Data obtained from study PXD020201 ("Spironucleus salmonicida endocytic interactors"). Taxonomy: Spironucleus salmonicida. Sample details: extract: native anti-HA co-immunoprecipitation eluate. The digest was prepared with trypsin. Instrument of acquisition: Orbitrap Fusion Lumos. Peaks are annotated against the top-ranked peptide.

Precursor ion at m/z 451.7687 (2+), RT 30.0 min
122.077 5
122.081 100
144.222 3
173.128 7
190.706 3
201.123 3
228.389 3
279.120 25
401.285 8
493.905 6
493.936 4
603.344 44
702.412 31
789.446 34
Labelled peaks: y3 +LLR 401.285, y5 +SD 603.344, y6 +V 702.412, y7 +S 789.446, b2 +LS 201.123, a2 173.128
Top candidate: LSVSDLLR, probability 99%
Modified residues: none
Elemental formula: C39H71N11O13
Matched intensity: 46%
Measured neutral mass: 901.523 Da
Order not fixed by the main ion series: S4-D5, L6-R8